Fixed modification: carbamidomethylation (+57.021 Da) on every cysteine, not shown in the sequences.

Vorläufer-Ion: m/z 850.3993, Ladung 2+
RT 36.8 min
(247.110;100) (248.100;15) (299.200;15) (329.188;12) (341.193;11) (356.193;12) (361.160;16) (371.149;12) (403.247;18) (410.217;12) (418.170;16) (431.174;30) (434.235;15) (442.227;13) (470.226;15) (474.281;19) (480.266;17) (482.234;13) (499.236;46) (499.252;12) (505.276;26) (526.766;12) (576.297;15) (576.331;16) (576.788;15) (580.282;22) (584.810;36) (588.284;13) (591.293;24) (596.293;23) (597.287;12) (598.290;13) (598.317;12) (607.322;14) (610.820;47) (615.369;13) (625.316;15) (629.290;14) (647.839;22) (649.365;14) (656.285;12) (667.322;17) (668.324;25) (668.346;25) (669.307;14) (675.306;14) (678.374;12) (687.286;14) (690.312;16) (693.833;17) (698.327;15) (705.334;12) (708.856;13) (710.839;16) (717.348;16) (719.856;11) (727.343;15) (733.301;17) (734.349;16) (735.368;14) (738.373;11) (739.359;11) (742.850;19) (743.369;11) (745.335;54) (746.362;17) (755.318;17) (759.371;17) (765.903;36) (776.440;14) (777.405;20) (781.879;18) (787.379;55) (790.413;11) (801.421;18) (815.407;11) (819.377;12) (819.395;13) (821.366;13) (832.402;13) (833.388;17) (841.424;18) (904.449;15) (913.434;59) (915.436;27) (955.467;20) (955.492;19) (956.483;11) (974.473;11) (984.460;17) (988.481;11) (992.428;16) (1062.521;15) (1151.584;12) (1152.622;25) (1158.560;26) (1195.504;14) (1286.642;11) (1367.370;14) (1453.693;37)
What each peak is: 247.110 is y2, 356.193 is int. IGGQ, 361.160 is b3, 499.236 is int. PVCAA, 588.284 is b6, 698.327 is b7-H2O, 745.335 is y7, 787.379 is b8, 913.434 is y9, 955.467 is b10, 984.460 is y10, 1151.584 is b12, 1453.693 is b15
Putative IDs:
#1 LSCIGGQAPAPVCAAPM | 85%
Modifications: only the fixed ones
Monoisotopic mass: 1698.7892 Da
Precursor mass error: -3.0 ppm
Share of listed intensity explained: 24%
Bonds covered: 7 of 16
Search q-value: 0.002
Precursor neutral mass: 1698.784 Da
Peptide ends: one end was not made by the enzyme
Residues whose order the peaks leave open: L1-C3, I4-G6, P9-A10, P11-V12, C13-A15, P16-M17

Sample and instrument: Species in the dataset: Homo sapiens and Sus scrofa domesticus. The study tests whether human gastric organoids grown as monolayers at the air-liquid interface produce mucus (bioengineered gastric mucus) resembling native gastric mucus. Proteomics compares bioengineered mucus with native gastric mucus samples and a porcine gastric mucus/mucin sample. Proteolytic enzyme: trypsin. MS/MS acquired on Bruker Daltonics timsTOF series.